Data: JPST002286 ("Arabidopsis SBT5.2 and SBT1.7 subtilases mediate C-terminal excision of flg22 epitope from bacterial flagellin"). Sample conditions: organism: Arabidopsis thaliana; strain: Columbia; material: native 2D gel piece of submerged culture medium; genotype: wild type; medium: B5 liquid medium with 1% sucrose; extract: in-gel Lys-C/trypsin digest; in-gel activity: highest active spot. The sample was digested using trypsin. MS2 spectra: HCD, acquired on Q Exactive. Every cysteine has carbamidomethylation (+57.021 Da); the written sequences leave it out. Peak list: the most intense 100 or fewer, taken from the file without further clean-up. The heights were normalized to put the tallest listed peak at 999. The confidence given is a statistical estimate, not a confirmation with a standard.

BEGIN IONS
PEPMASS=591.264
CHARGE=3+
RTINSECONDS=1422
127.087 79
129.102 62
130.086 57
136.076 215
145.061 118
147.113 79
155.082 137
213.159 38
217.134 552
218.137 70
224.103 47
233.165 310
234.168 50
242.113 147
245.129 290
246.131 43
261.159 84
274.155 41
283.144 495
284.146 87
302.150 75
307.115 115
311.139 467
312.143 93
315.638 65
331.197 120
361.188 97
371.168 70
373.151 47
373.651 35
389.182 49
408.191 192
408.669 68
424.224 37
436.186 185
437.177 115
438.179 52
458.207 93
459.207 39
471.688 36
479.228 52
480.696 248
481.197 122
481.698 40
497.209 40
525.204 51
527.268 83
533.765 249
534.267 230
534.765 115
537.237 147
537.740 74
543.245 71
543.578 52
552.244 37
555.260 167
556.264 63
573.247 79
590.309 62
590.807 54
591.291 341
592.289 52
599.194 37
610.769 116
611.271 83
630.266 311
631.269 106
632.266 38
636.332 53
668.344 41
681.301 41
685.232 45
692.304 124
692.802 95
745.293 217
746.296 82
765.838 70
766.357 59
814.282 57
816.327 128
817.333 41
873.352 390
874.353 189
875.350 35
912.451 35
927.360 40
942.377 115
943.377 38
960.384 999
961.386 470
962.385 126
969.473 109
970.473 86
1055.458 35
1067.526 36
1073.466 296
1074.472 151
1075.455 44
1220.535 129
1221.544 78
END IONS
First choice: SGPFYFISGAN(deam)GHCEK
Confidence in the match: 0.99
Lower-ranked matches: nothing close
Modified residues: deamidation on N11 | Theoretical neutral mass: 1770.7672 Da | Cleavages seen: 13 of 15
Interpreted peaks:
127.087  int GP-CO
129.102  y1-H2O
130.086  y1-NH3
136.076  imm. Y
145.061  b2
147.113  y1
155.082  int GP
217.134  int PF-CO
218.137  int PF-CO 13C
224.103  b3-H2O
233.165  int FI-CO
234.168  int FI-CO 13C
242.113  b3
245.129  int PF
246.131  int PF 13C
261.159  int FI
283.144  int FY-CO
284.146  int FY-CO 13C
302.150  int GPF
311.139  int FY
312.143  int FY 13C
315.638  y5^2
361.188  a4
371.168  b4-H2O
373.151  y6^2
373.651  y6^2 13C
389.182  b4
408.191  int PFY
408.669  y7^2
424.224  int YFI
436.186  y3
437.177  y8^2
458.207  int FYF
459.207  int FYF 13C
471.688  y9-H2O^2
480.696  y9^2
481.197  y9^2 13C
481.698  y9^2 13C2
537.237  y10^2
537.740  y10^2 13C
543.245  y14^3
543.578  y14^3 13C
552.244  b5
555.260  int PFYF
556.264  int PFYF 13C
573.247  y4
610.769  y11^2
611.271  y11^2 13C
630.266  y5
631.269  y5 13C
668.344  int PFYFI
681.301  b6-H2O
692.304  y12^2
692.802  y12^2 13C
745.293  y6
746.296  y6 13C
765.838  y13^2
816.327  y7
817.333  y7 13C
873.352  y8
874.353  y8 13C
875.350  y8 13C2
942.377  y9-H2O
943.377  y9-H2O 13C
960.384  y9
961.386  y9 13C
962.385  y9 13C2
1055.458  y10-H2O
1073.466  y10
1074.472  y10 13C
1220.535  y11
1221.544  y11 13C